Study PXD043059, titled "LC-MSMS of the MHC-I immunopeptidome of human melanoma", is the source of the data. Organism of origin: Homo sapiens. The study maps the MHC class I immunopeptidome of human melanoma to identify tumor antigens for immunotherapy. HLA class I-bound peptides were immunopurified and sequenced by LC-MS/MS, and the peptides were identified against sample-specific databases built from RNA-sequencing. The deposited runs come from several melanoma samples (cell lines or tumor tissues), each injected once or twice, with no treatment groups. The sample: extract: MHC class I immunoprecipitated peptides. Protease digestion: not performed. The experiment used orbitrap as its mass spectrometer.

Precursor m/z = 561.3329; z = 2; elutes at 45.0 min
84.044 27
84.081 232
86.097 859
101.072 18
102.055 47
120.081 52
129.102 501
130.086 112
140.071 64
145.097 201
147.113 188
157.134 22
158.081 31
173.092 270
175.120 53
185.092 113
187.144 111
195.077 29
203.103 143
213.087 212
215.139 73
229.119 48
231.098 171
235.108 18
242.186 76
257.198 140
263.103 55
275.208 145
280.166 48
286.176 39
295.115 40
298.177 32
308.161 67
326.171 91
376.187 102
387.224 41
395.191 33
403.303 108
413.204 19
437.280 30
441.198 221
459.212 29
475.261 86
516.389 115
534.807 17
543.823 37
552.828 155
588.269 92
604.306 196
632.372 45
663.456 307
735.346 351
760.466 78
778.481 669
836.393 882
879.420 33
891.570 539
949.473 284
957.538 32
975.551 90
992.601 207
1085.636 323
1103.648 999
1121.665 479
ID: ETIDFLKKK
Certainty: 99%
PTMs: none
Molecular formula: C52H88N12O15
Monoisotopic mass: 1120.6492 Da
Explained intensity: 57%
Cleavages seen: 7 of 8
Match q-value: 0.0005
From protein: Neuron navigator 1 (NAV1, Q8NEY1)
Residues: 1144-1152
Neutral mass: 1120.651 Da
Stretches of unproven order: E1-T2
Fragment annotation: 84.044 (imm(E-18)), 84.081 (imm(K-17)), 86.097 (imm(L/I)), 102.055 (a1), 120.081 (imm(F)), 129.102 (y1-18), 130.086 (y1-17), 147.113 (y1), 187.144 (int TI-28), 203.103 (a2), 213.087 (b2-18), 215.139 (int TI), 229.119 (int ID), 231.098 (b2), 235.108 (int DF-28), 242.186 (int LK), 257.198 (y2-18), 263.103 (int DF), 275.208 (y2), 326.171 (b3-18), 376.187 (int IDF), 403.303 (y3), 437.280 (y7-18(2+)), 441.198 (b4-18), 459.212 (b4), 516.389 (y4), 588.269 (b5-18), 663.456 (y5), 760.466 (y6-18), 778.481 (y6), 891.570 (y7), 957.538 (b8-18), 975.551 (b8), 1121.665 (p)
Apparently also in the isolation window: TAITMENVSR, 2+, precursor 561.29. Ions: 173.092 (b2), 175.120 (y1), 286.176 (b3), 387.224 (b4), 475.261 (y4), 604.306 (y5), 735.346 (y6), 836.393 (y7), 949.473 (y8)